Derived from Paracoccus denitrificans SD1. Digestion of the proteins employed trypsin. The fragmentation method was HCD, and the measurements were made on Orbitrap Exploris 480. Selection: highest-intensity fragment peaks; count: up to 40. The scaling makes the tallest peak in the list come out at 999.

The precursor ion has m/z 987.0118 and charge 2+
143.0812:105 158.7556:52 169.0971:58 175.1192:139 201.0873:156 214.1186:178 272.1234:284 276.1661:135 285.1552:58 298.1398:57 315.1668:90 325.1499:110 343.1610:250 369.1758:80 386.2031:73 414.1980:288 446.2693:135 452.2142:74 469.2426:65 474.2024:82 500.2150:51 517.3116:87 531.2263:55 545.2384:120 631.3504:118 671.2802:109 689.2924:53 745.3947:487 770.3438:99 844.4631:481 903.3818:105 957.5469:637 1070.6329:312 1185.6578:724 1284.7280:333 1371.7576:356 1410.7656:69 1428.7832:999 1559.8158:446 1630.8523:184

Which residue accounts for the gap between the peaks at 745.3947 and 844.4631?
The match is valine (V): gap 99.0684, residue mass 99.0684.

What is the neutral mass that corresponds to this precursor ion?
1972.009 Da; that is (m/z − 1.00728) times 2.

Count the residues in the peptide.
A total of 20 residues.

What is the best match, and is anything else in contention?
1. AAAEAMGSVDILVNNAGITR: 99%

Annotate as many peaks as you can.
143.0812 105 b2
158.7556 52 ?
169.0971 58 ?
175.1192 139 y1
201.0873 156 AE internal
214.1186 178 b3
272.1234 284 AAE internal
276.1661 135 y2
285.1552 58 ?
298.1398 57 ?
315.1668 90 a4
325.1499 110 b4-H2O
343.1610 250 b4
369.1758 80 ?
386.2031 73 a5
414.1980 288 b5
446.2693 135 y4
452.2142 74 ?
469.2426 65 ?
474.2024 82 ?
500.2150 51 ?
517.3116 87 y5
531.2263 55 ?
545.2384 120 b6
631.3504 118 y6
671.2802 109 b8-H2O
689.2924 53 b8
745.3947 487 y7
770.3438 99 b9-H2O
844.4631 481 y8
903.3818 105 b10
957.5469 637 y9
1070.6329 312 y10
1185.6578 724 y11
1284.7280 333 y12
1371.7576 356 y13
1410.7656 69 y14-H2O
1428.7832 999 y14
1559.8158 446 y15
1630.8523 184 y16

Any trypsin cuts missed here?
No site was missed.

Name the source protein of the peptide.
3-oxoacyl-[acyl-carrier-protein] reductase (Pden_1769, A1B2X2), residues 73 to 92.

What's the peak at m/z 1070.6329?
m/z 1070.6329 = y10; the last 10 residues (ILVNNAGITR), charge 1+.

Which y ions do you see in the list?
y1, y2, y4, y5, y6, y7, y8, y9, y10, y11, y12, y13, y14, y15 and y16.